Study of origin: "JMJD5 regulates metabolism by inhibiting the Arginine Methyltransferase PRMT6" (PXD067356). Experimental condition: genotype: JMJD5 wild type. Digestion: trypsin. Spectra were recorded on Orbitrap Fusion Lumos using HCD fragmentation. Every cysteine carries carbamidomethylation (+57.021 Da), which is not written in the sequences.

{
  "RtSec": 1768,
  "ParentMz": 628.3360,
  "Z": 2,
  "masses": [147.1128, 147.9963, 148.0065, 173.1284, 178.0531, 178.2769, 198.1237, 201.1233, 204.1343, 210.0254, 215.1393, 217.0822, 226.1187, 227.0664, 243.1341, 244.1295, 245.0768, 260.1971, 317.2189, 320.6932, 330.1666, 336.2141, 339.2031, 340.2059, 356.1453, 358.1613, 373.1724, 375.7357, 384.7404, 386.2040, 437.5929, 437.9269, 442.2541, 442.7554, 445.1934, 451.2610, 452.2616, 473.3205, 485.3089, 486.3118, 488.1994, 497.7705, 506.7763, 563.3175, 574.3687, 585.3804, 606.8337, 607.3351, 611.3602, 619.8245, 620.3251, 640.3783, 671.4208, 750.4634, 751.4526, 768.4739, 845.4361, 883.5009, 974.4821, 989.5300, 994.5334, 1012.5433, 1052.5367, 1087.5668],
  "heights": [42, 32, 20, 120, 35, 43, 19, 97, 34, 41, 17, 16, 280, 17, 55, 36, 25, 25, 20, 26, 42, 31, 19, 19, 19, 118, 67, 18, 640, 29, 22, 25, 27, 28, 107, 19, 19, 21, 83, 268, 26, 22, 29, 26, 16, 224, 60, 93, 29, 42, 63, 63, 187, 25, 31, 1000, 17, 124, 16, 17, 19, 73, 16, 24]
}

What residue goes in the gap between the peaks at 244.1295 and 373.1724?
A difference of 129.0429 is observed; it matches glutamate (E), residue mass 129.0426.

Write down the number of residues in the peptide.
11 residues.

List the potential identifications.
[+43.0058]-SLEDPPTRIGK (0.90)

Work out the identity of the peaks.
768.4739: y7; 384.7404: y7^2+; 226.1187: b2-18; 671.4208: y6; 883.5009: y8; 358.1613: int(LED); 1012.5433: y9; 373.1724: b3; 620.3251: precursor-17^2+ isotope; 243.1341: int(LE); 147.1128: y1; 619.8245: precursor-17^2+; 244.1295: b2; 204.1343: y2; 751.4526: y7-17; 336.2141: y6^2+; 506.7763: y9^2+; 442.7554: y8^2+ isotope; 442.2541: y8^2+; 563.3175: y10^2+; 488.1994: b4; 750.4634: y7-18; 245.0768: int(ED); 497.7705: y9-18^2+; 473.3205: y4; 317.2189: y3; 994.5334: y9-18; 452.2616: int(PPTR); 375.7357: y7-18^2+; 215.1393: int(LE-28); 227.0664: int(ED-18); 574.3687: y5; 1052.5367: b9; 217.0822: int(ED-28)

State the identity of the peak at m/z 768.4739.
The identity of the m/z 768.4739 peak is y7: the last 7 residues (PPTRIGK), charge 1+.

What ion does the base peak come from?
The peak at m/z 768.4739 is the ion y7, which here means the last 7 residues (PPTRIGK), charge 1+.

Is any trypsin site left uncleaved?
Yes, 1: after R8.

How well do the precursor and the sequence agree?
The expected m/z is 628.3357, making the error +0.5 ppm.